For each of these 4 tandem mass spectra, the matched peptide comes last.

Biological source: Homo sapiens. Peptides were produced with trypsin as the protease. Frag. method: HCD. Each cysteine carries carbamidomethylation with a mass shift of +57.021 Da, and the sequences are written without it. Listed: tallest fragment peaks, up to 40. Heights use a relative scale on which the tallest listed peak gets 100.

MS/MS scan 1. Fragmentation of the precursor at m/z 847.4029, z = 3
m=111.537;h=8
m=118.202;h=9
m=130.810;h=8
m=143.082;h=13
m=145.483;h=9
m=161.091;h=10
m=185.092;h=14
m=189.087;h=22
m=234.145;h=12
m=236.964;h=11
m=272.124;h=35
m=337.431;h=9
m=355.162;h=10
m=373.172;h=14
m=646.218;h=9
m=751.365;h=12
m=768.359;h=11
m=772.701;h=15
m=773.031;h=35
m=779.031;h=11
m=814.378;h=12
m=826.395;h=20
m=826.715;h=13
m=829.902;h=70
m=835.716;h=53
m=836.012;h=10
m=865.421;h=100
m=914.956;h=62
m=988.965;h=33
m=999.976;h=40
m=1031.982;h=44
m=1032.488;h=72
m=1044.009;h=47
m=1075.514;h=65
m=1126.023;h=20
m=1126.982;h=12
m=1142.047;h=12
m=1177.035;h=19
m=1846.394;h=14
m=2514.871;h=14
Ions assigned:
- y2 +SK, 234.145
- y15++, 829.902
- y16++ +A, 865.421
- y17++ +V, 914.956
- y19++ +SM[Oxidation], 1031.982
- y20++ +S, 1075.514
- y21++ +T, 1126.023
- b2 +TS, 189.087
- b3-H2O, 272.124
- b4-H2O, 373.172
- a2, 161.091
- int(EQP), 355.162
- y19++ 13C, 1032.488
Best candidate: TSTTSSM[Oxidation]VASAEQPRGNVDEELSK
ID confidence: fairly high, 90%
Alternatives: none found
Elemental formula: C101H170N30O44S

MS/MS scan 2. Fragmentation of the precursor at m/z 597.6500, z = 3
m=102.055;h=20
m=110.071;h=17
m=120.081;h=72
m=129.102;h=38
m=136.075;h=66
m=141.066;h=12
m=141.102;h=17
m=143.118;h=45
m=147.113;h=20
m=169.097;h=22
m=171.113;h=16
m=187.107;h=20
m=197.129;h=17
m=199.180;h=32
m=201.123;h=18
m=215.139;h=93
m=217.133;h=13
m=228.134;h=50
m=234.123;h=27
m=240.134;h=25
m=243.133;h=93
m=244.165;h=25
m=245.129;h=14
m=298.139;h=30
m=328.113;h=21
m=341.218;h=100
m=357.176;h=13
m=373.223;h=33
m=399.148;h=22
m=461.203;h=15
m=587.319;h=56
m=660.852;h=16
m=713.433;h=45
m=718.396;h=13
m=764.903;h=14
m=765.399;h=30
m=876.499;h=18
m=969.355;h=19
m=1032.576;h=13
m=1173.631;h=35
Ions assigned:
- y1 +K, 147.113
- y2 +P, 244.165
- y3 +P, 341.218
- y3++, 171.113
- y6 +PFK, 713.433
- y7 +Y, 876.499
- y10 +PAE, 1173.631
- y10++, 587.319
- y11++ +F, 660.852
- b2 +IE, 243.133
- y1-H2O, 129.102
- a2, 215.139
- int(PA-CO), 141.102
- int(PA), 169.097
- int(FP-CO), 217.133
- int(FP), 245.129
- int(PAE), 298.139
- int(PFK), 373.223
- int(PAEY), 461.203
- imm. E, 102.055
- imm. F, 120.081
- imm. Y, 136.075
Best candidate: IEIN[Deamidated]FPAEYPFKPPK
ID confidence: fairly high, 95%
Alternatives: none found
Elemental formula: C88H127N17O23

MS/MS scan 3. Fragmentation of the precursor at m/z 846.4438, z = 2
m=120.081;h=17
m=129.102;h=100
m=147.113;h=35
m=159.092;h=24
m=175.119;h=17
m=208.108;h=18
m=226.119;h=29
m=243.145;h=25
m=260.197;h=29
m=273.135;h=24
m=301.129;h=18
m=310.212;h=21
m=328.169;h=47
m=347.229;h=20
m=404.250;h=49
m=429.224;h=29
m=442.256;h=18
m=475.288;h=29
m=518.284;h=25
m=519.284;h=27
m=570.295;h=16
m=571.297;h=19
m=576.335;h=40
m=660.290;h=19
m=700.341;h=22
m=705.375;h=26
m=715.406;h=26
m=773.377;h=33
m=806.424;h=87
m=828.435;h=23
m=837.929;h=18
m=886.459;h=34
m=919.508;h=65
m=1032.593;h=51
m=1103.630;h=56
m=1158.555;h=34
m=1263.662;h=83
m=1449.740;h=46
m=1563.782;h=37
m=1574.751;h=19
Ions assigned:
- y1 +K, 147.113
- y2 +L, 260.197
- y3 +S, 347.229
- y4 +G, 404.250
- y5 +A, 475.288
- y6 +T, 576.335
- y7 +E, 705.375
- y8 +T, 806.424
- y9 +I, 919.508
- y10 +L, 1032.593
- y11 +A, 1103.630
- y12 +C, 1263.662
- y13 +W, 1449.740
- y14 +N, 1563.782
- b2 +KN, 243.145
- b3 +W, 429.224
- b5 +CA, 660.290
- b6 +L, 773.377
- b7 +I, 886.459
- y1-H2O, 129.102
- b2-NH3, 226.119
- p-NH3++, 837.929
- int(NW-CO), 273.135
- int(NW), 301.129
- imm. W, 159.092
Best candidate: KNWCALITETAGSLK
ID confidence: high, 99%
Alternatives: none found
Elemental formula: C74H122N20O23S

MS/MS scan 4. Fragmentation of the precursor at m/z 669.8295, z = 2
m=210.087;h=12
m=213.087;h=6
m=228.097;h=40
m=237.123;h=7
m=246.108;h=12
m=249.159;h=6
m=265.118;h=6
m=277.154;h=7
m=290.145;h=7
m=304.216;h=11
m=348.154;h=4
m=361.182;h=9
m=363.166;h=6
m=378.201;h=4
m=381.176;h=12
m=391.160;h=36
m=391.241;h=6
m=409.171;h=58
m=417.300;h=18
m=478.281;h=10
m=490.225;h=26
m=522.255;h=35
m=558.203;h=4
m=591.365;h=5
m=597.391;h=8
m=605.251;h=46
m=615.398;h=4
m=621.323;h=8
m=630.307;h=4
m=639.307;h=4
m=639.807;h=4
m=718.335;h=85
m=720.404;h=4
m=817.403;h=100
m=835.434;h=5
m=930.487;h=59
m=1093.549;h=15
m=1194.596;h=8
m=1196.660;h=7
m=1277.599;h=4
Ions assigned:
- y2 +DR, 290.145
- y3 +A, 361.182
- y4 +E, 490.225
- y5 +D, 605.251
- y6 +L, 718.335
- y7 +V, 817.403
- y8 +L, 930.487
- y9 +Y, 1093.549
- y10 +T, 1194.596
- b2 +[Carbamyl]-TT, 246.108
- b3 +Y, 409.171
- b4 +L, 522.255
- b5 +V, 621.323
- b2-H2O, 228.097
- b3-H2O, 391.160
- a3, 381.176
- int(TY-CO), 237.123
- int(YL-CO), 249.159
- int(TY), 265.118
- int(YL), 277.154
- int(TYL), 378.201
Best candidate: [Carbamyl]-TTYLVLDEADR
ID confidence: high, 99%
Alternatives: none found
Elemental formula: C57H91N15O22